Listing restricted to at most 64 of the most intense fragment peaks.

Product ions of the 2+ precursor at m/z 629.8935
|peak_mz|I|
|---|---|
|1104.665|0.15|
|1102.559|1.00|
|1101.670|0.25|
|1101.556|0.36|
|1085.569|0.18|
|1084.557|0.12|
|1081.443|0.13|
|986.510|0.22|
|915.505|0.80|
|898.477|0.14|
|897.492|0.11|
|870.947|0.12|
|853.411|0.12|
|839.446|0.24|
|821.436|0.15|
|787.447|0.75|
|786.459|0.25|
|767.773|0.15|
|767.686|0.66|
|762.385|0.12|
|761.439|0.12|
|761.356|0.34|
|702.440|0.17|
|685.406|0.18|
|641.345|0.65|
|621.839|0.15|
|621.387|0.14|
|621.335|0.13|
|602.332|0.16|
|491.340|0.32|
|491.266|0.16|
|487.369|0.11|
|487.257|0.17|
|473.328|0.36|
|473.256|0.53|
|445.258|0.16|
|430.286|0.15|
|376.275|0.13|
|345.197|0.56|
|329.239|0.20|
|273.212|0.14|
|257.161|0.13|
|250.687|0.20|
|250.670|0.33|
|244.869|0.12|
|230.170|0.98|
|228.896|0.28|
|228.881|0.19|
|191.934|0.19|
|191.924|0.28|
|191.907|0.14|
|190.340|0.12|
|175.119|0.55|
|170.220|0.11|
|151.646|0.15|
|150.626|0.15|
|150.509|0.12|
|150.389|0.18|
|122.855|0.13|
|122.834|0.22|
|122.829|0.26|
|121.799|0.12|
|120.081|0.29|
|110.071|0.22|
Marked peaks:
- tag ion, 230.170
- b1, 329.239
- y1, 376.275
- a2, 430.286
- y2, 473.328
- precursor-NH3²⁺, 621.387
- b4, 685.406
- y4, 702.440
- b5, 786.459
Putative peptide: [+229.1629]-VEVQTPK[+229.1629] (confidence 90%)
Elemental formula: C51[13C]8H101N11[15N]2O16; Calculated monoisotopic mass: 1257.7698 Da; Precursor error: +2.1 ppm; Share of listed intensity explained: 16%; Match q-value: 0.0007; Precursor neutral mass: 1257.772 Da; Residues whose order the peaks leave open: E2-V3

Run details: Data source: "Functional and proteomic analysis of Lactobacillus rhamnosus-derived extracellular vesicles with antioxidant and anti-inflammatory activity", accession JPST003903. Sample source (organism): Lacticaseibacillus rhamnosus. enzyme=trypsin. Fragmented using HCD.